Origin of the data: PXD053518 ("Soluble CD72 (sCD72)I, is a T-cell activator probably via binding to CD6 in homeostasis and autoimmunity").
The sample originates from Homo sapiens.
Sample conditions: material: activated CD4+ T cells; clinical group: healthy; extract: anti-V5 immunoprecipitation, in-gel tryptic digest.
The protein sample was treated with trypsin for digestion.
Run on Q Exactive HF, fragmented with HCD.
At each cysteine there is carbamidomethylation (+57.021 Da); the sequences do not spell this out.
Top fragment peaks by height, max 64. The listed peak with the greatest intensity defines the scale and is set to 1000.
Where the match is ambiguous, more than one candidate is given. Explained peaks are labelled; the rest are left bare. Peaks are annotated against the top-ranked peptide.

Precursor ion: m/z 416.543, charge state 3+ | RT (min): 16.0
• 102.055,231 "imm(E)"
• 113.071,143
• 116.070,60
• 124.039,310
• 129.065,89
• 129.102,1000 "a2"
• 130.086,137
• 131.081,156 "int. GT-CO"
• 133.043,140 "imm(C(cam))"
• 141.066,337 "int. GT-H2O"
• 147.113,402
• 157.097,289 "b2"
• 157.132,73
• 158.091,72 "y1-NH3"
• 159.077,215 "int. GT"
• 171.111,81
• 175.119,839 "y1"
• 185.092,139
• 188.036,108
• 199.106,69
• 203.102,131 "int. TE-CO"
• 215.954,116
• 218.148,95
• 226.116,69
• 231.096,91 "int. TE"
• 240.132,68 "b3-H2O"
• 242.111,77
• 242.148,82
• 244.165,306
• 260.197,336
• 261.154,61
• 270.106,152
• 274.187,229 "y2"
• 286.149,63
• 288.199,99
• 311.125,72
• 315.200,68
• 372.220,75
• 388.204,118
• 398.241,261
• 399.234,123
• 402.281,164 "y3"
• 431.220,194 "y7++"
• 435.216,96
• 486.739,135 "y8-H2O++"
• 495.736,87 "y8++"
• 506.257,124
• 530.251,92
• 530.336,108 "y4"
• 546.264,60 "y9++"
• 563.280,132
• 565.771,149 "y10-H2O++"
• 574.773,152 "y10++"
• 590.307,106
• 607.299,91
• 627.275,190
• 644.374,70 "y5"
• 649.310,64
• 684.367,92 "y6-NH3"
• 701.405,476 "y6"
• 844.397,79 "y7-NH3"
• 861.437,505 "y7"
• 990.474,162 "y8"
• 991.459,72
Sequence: VGTECGNQKVR
Probability correct: 99%
Formula: C49H86N18O18S
Calculated mass: 1246.6088 Da
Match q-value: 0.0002
Protein: Filamin-A (FLNA, P21333)
Order not shown by the fragments: none